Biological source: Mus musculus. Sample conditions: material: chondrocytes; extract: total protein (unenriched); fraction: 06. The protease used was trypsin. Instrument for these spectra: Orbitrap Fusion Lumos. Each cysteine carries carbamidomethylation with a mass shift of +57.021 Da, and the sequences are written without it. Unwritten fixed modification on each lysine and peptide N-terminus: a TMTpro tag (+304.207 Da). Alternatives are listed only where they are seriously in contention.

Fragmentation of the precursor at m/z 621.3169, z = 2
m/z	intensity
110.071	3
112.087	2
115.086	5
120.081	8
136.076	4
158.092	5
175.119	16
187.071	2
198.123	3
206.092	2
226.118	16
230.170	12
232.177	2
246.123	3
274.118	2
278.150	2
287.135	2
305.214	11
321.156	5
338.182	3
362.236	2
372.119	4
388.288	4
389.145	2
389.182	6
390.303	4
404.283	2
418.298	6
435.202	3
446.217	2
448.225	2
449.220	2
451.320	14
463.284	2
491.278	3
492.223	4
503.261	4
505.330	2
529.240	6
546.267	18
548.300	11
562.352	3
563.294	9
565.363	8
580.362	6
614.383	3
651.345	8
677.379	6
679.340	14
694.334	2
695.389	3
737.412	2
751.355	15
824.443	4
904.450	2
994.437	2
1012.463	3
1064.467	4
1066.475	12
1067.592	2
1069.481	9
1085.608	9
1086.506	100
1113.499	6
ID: GEGMPQYR (99%)
Modified residues: only the fixed ones | Formula: C47[13C]7H85N13[15N]2O16S | Calculated mass: 1240.6195 Da | Intensity explained: 31% | Backbone bonds with an ion: 6 of 7
Fragment annotation:
546.267 y4-NH3
175.119 y1
751.355 y6
679.340 b4
548.300 b3
305.214 cleaved tag
563.294 y4
651.345 a4
389.182 int. PQY
158.092 y1-NH3
321.156 y2-NH3
136.076 immonium Y
491.278 b2
338.182 y2
362.236 b1
904.450 b6
694.334 y5
112.087 immonium R-NH3
463.284 a2